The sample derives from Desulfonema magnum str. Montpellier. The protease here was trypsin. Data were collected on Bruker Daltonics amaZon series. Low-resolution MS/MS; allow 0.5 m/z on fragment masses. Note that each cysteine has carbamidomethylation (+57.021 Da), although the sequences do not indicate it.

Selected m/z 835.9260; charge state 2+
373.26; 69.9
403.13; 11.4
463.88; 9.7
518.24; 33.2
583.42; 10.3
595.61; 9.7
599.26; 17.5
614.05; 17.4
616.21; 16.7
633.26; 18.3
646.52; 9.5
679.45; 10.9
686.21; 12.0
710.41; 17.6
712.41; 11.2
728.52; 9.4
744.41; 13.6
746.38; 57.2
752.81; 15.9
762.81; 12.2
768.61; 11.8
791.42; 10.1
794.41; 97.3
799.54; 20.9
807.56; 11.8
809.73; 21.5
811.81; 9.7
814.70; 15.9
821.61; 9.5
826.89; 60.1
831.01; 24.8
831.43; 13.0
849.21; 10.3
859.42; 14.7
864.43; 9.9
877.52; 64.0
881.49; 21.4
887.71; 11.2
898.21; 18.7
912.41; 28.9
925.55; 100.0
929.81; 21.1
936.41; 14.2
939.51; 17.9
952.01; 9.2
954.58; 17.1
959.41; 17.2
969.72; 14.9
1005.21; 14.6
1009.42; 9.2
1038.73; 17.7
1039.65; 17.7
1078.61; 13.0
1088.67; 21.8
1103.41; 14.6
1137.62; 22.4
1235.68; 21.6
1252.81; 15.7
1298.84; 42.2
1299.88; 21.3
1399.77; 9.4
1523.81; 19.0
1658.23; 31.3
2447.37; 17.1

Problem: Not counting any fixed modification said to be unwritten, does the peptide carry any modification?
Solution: No, none to report.

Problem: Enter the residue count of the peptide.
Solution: Peptide length = 15 residues.

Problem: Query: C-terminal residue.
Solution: Lysine (K).

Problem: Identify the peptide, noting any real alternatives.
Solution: ISAFDVIMPNPIPEK (0.99)

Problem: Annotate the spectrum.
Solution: 373.26 (y3), 583.42 (y5), 633.26 (b6), 679.45 (y6-H2O), 728.52 (b7-H2O), 746.38 (b7), 794.41 (y7), 826.89 (prec-H2O++), 859.42 (b8-H2O), 877.52 (b8), 925.55 (y8), 1038.73 (y9), 1088.67 (b10), 1137.62 (y10), 1235.68 (y11-NH3), 1252.81 (y11), 1298.84 (b12), 1299.88 (b12 iso1), 1399.77 (y12)

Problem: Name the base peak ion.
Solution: m/z 925.55 corresponds to y8, i.e. the last 8 residues (MPNPIPEK), charge 1+.

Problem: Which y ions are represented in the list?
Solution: y3, y5, y7, y8, y9, y10, y11 and y12.